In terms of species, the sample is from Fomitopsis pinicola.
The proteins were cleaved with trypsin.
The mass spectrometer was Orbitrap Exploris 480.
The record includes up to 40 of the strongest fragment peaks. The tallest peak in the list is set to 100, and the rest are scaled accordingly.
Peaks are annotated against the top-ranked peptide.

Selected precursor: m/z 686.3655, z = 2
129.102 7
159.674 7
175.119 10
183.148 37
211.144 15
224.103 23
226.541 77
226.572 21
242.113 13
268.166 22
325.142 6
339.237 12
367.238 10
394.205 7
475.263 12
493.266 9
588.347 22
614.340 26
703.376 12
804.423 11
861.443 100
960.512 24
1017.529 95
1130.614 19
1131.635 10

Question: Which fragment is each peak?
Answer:
y(1) +R 175.119
y(5) 475.263
y(6) +I 588.347
y(7) +D 703.376
y(8) +T 804.423
y(9) +G 861.443
y(10) +V 960.512
y(11) +G 1017.529
y(12) +L 1130.614
y(13)++ +P 614.340
b(3) +GSP 242.113
b(3)-H2O 224.103
b(5)-H2O 394.205
internal PL-CO 183.148
internal PL 211.144
internal PLG 268.166

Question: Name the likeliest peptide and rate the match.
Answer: GSPLGVGTDIGGSVR (99%)

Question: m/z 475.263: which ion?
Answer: Ion: y(5). m/z: 475.263. Corresponds to the last 5 residues (GGSVR), charge 1+.

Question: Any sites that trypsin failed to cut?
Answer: Missed cleavages: none.